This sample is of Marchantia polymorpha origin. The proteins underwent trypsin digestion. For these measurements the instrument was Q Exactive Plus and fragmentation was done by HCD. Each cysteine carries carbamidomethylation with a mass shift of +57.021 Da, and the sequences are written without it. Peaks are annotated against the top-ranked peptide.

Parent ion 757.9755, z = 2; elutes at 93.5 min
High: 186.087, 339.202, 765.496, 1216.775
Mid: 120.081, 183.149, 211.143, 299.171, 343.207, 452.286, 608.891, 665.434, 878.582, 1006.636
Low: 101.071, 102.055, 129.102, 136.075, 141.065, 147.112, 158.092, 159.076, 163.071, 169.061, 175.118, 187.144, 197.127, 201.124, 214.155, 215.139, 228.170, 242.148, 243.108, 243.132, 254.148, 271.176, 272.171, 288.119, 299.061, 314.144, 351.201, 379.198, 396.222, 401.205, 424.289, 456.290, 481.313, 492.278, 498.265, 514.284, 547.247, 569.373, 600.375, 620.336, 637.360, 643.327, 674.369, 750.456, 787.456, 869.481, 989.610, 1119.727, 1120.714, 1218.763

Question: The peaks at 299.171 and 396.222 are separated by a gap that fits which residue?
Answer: That is a gap of 97.051, so it matches proline (P) (residue mass 97.053).

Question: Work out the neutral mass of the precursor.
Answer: 1513.936 Da, found by subtracting 1.00728 from the m/z and multiplying the difference by 2.

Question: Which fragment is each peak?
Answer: y1 +R at 175.118, y2 +P at 272.171, y3 +A at 343.207, y4 +I at 456.290, y5 +L at 569.373, y7 +PV at 765.496, y8 +L at 878.582, y9 +Q at 1006.636, y10 +L at 1119.727, y11 +P at 1216.775, y11++ at 608.891, y12++ +L at 665.434, b2 +AN at 186.087, b3 +L at 299.171, b4 +P at 396.222, b6 +LQ at 637.360, b7 +L at 750.456, y9-NH3 at 989.610, y11-NH3++ at 600.375, b2-NH3 at 169.061, b4-NH3 at 379.198, b5-NH3 at 492.278, b6-NH3 at 620.336, a2 at 158.092, a3 at 271.176, internal-LP-CO at 183.149, internal-PV at 197.127, internal-LP at 211.143, internal-LQ-CO at 214.155, internal-LQ at 242.148, internal-PLQ at 339.202, internal-LPLQ at 452.286, imm Q at 101.071

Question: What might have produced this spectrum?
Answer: ANLPLQLPVLIAPR
Posterior probability: 0.99